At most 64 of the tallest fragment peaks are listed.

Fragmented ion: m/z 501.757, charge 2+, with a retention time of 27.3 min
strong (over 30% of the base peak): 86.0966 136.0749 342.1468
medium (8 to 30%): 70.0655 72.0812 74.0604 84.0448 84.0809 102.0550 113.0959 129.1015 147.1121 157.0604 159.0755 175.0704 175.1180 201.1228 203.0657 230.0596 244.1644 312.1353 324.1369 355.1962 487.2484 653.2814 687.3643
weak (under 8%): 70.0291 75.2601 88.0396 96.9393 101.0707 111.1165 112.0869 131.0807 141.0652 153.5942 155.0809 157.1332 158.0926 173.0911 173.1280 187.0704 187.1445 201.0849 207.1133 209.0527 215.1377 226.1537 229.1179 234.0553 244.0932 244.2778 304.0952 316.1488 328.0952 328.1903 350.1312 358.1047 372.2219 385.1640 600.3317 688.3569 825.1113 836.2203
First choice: SDLSLDQPK - confident, 99%
PTMs: none | Matched intensity: 41% | Cleavages seen: 7 of 8 | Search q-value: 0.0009 | Taxon: Nitrospira moscoviensis | Observed mass: 1001.499 Da | Specificity: one end was not made by the enzyme
Assigned peaks:
  70.0655 immonium P
  84.0448 immonium Q-NH3
  84.0809 immonium K-NH3
  86.0966 immonium L/I
  88.0396 immonium D
  101.0707 immonium Q
  129.1015 y1-H2O
  147.1121 y1
  175.0704 a2
  203.0657 b2
  226.1537 y2-H2O
  244.1644 y2
  316.1488 b3
  355.1962 y3-NH3
  372.2219 y3
  487.2484 y4
  600.3317 y5
  687.3643 y6

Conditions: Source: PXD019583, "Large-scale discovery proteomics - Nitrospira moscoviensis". Species of origin: Nitrospira moscoviensis. Sample conditions: run type: fraction series; strain: M-1; genome: NZ_CP011801.1; material: cells; medium: NOB mineral salts medium with nitrite; setting: membrane bioreactor, steady state; extract: soluble protein fraction, high pH reversed-phase fractionated; fraction: high pH fraction 1. Proteolysis was carried out with trypsin. Tandem mass spectra were obtained on Q Exactive.